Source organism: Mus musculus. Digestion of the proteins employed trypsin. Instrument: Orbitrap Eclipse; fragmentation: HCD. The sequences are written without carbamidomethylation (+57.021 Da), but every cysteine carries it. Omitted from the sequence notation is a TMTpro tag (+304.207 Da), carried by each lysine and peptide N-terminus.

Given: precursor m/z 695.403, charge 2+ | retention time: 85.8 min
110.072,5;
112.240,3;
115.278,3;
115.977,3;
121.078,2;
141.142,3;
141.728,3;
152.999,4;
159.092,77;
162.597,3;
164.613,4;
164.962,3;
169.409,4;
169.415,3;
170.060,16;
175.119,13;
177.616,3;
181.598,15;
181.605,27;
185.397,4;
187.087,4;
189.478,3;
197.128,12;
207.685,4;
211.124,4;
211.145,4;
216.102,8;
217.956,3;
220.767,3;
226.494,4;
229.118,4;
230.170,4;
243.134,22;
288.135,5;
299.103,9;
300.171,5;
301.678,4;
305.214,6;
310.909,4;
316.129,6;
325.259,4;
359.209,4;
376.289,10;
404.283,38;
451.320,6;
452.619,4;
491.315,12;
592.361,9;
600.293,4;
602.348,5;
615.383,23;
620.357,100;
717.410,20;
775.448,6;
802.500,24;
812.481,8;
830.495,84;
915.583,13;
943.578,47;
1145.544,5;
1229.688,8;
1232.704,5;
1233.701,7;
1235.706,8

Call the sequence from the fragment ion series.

Taking the precursor at m/z 695.403 with its charge of 2+, we get a neutral mass of 1388.791 Da.

The b series goes from the N-terminus, and its starting value is a proton (1.007):
b1 404.283: +403.276 = V with the terminal +304.21
b2 491.315: +87.032 = S
b3 620.357: +129.042 = E
b4 717.410: +97.053 = P
b5 830.495: +113.085 = L/I
b6 943.578: +113.083 = L/I
MH+ - H2O - last b ion: 428.21 = an unread stretch

What the steps support is VSEPLL<428.21>; they leave the rest open. Mass does not tell L from I, so L stands for either.

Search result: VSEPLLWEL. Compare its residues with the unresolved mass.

Gap 428.21 -> WEL (428.206)
Its calculated mass is 1388.788 Da, and the precursor gives 1388.791.

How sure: 98%
Peak assignments: Imm-W = 159.09, int PL = 211.15, y2-H2O = 243.13, int WE-CO = 288.14, int LW = 300.17, intact tag = 305.21, int WE = 316.13, a1 = 376.29, b1 = 404.28, b2 = 491.32, a3 = 592.36, b3-H2O = 602.35, b3 = 620.36, b4 = 717.41, a5 = 802.50, b5-H2O = 812.48, b5 = 830.50, a6 = 915.58, b6 = 943.58